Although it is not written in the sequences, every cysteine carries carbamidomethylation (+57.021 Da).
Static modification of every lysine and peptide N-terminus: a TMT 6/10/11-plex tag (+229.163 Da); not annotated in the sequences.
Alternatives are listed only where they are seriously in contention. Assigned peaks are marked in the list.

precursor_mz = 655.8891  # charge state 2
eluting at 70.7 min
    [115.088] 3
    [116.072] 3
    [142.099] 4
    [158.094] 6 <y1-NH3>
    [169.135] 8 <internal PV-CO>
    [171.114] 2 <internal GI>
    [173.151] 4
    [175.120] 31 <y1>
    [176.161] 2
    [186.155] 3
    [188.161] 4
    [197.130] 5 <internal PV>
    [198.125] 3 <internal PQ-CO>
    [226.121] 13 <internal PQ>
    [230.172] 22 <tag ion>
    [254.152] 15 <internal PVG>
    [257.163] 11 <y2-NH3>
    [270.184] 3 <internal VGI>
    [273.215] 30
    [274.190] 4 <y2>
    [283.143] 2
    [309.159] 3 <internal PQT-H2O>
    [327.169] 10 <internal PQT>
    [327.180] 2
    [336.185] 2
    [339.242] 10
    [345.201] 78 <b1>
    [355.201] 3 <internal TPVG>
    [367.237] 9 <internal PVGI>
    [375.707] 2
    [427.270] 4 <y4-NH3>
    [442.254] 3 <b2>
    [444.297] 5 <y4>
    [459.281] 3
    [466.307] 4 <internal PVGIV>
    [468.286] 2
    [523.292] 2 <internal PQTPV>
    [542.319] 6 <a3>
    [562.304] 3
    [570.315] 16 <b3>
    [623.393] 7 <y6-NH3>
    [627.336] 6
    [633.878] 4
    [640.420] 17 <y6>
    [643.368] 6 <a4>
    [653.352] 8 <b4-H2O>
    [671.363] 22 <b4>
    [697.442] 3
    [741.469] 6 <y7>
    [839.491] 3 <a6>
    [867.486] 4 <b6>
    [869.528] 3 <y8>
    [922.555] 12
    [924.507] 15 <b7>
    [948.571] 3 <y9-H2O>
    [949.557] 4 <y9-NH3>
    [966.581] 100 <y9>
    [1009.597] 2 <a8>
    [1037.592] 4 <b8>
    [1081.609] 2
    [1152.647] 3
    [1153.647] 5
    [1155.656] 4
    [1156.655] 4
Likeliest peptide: DPQTPVGIVR
Match confidence: very high, 99%
Elemental formula: C55[13C]4H100N15[15N]O17; Precursor error: +6.1 ppm; Backbone bonds with an ion: 8 of 9; Organism: Desulfitobacterium hafniense; Neutral mass: 1309.764 Da

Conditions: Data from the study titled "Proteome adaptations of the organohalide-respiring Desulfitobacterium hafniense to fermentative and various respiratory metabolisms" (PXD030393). The specimen is from Desulfitobacterium hafniense DCB-2. Peptides were produced with trypsin as the protease. The measurements used Orbitrap Fusion Lumos as the mass spectrometer and HCD for fragmentation.